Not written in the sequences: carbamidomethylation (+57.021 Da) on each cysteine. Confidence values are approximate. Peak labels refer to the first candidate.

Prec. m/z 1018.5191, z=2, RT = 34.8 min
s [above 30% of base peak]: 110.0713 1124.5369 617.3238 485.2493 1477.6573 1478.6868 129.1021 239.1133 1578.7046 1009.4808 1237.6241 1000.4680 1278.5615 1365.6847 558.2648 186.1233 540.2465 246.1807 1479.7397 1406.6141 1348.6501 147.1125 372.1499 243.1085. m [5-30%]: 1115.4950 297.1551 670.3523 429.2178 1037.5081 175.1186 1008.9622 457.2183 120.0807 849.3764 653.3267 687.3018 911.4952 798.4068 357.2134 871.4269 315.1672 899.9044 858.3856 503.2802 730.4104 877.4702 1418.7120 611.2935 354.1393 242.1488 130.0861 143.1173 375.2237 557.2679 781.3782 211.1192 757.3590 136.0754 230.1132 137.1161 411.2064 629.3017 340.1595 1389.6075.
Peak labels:
* 147.1125 = y1
* 246.1807 = y2
* 375.2237 = y3
* 503.2802 = y4
* 617.3238 = y5
* 730.4104 = y6
* 877.4702 = y7
* 1037.5081 = y8
* 1124.5369 = y9
* 1237.6241 = y10
* 1365.6847 = y11
* 186.1233 = b2
* 315.1672 = b3
* 557.2679 = b5
* 670.3523 = b6
* 798.4068 = b7
* 911.4952 = b8
* 1418.7120 = b12
* 129.1021 = y1-H2O
* 130.0861 = y1-NH3
* 357.2134 = y3-H2O
* 1348.6501 = y11-NH3
* 297.1551 = b3-H2O
* 540.2465 = b5-NH3
* 781.3782 = b7-NH3
* 242.1488 = int(QL)
* 243.1085 = int(NQ)
* 354.1393 = int(ENQ-H2O)
* 372.1499 = int(ENQ)
* 120.0807 = imm. F
Candidate: GKENQLQLSCFINQEVK with an M+1 precursor
Chance of being right: 90%
Could also be: n/a
Modifications: only the fixed ones | Elemental formula: C87H143N25O29S | Intensity explained: 45% | Bonds covered: 14 of 16 | Protein match: Ubiquitin carboxyl-terminal hydrolase 14 (USP14, P54578) | Position in protein: 268-284 | Species: Homo sapiens | Observed mass: 2035.024 Da (M+1 peak) | Order taken from the database: G1-K2, N4-Q5

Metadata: The sample was sourced from Homo sapiens. Recorded for this sample: material: primary proximal tubular epithelial cells; method: SILAC spike-in (heavy reference), Q Exactive. Peptides were fragmented with HCD.